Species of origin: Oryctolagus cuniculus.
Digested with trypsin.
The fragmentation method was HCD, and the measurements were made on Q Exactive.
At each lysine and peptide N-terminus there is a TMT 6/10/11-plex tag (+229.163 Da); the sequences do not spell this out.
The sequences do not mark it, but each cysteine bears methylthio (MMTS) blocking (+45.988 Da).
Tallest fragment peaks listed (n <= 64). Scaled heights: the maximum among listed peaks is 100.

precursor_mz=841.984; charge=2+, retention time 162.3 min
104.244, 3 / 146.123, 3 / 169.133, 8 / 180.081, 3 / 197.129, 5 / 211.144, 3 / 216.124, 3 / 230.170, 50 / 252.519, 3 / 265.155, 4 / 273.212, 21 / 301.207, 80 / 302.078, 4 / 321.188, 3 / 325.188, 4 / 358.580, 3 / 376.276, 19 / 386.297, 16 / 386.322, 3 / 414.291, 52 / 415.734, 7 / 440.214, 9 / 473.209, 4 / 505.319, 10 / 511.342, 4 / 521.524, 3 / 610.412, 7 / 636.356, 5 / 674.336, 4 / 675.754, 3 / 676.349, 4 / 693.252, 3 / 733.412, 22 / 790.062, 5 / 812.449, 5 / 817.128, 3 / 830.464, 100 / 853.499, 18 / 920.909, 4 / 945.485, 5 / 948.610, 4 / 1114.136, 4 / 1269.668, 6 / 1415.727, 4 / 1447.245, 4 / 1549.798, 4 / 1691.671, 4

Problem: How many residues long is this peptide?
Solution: Residue count: 11.

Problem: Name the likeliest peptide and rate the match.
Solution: ALPVQDPPMEK (0.99)

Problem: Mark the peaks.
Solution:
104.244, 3 none / 146.123, 3 none / 169.133, 8 internal PV-CO / 180.081, 3 none / 197.129, 5 internal PV / 211.144, 3 internal LP / 216.124, 3 none / 230.170, 50 tag ion / 252.519, 3 none / 265.155, 4 none / 273.212, 21 a1+ / 301.207, 80 b1+ / 302.078, 4 none / 321.188, 3 none / 325.188, 4 internal PVQ / 358.580, 3 none / 376.276, 19 y1+ / 386.297, 16 a2+ / 386.322, 3 none / 414.291, 52 b2+ / 415.734, 7 y5++ / 440.214, 9 internal PVQD / 473.209, 4 none / 505.319, 10 y2+ / 511.342, 4 b3+ / 521.524, 3 none / 610.412, 7 b4+ / 636.356, 5 y3+ / 674.336, 4 none / 675.754, 3 none / 676.349, 4 none / 693.252, 3 none / 733.412, 22 y4+ / 790.062, 5 none / 812.449, 5 y5-H2O+ / 817.128, 3 none / 830.464, 100 y5+ / 853.499, 18 b6+ / 920.909, 4 none / 945.485, 5 y6+ / 948.610, 4 none / 1114.136, 4 none / 1269.668, 6 y9+ / 1415.727, 4 none / 1447.245, 4 none / 1549.798, 4 none / 1691.671, 4 none

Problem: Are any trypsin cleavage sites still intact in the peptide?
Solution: No site was missed.

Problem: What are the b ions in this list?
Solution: b1, b2, b3, b4 and b6.

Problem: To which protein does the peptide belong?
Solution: Heat shock protein beta-7 (HSPB7, G1T039), residues 33 to 43.